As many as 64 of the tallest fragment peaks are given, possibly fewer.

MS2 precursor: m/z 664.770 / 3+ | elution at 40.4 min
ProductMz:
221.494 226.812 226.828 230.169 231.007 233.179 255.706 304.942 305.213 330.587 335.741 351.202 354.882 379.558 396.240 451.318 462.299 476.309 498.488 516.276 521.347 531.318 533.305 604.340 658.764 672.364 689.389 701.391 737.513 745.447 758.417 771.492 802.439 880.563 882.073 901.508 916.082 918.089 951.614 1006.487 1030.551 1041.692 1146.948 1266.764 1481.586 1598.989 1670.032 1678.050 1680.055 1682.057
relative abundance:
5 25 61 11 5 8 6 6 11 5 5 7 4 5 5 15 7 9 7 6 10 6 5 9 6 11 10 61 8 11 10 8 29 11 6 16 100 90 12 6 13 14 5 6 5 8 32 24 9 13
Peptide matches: {"(+304.21)-K(+304.21)VDSAK(+304.21)K(+304.21)": "65%"}
Neutral mass: 1991.288 Da
Ion assignments: cleaved tag at 305.213 | y1 at 451.318 | b3(2+) at 476.309 | y4(2+) at 521.347 | precursor-H2O(3+) at 658.764 | b1 at 737.513 | b6(2+) at 771.492 | b3 at 951.614 | y4 at 1041.692

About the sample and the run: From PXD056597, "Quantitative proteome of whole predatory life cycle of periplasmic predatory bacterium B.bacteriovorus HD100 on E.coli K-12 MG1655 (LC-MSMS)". The sample material stems from Bdellovibrio bacteriovorus HD100. Recorded for this sample: strain: HD100 and K-12 MG1655; material: cell pellet; genotype: wild type; medium: Ca/HEPES buffer. Digestion enzyme: trypsin. What were the spectra measured on? Orbitrap Fusion Lumos.